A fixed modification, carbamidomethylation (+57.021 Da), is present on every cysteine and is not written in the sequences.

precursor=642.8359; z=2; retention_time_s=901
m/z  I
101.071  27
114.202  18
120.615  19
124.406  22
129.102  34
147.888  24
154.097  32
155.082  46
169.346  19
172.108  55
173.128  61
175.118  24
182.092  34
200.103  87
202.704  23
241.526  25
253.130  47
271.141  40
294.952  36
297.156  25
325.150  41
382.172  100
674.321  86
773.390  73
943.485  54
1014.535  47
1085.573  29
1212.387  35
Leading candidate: QAAAGLVGQENAR, confident, 99%
Monoisotopic mass: 1283.6582 Da
Bonds covered: 6 of 12
Precursor neutral mass: 1283.657 Da
Annotation:
| m/z | ion |
|---|---|
| 101.071 | a1 |
| 172.108 | a2 |
| 175.118 | y1 |
| 182.092 | b2-H2O |
| 200.103 | b2 |
| 253.130 | b3-H2O |
| 271.141 | b3 |
| 325.150 | b4-NH3 |
| 382.172 | b5-NH3 |
| 674.321 | y6 |
| 773.390 | y7 |
| 943.485 | y9 |
| 1014.535 | y10 |
| 1085.573 | y11 |

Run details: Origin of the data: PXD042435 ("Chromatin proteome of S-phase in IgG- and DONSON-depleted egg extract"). Species: Xenopus laevis. Sample conditions: material: egg extract replicating chromatin; fraction: band 08. Digestion protease: trypsin. Measurements were performed with Orbitrap Fusion Lumos as the instrument.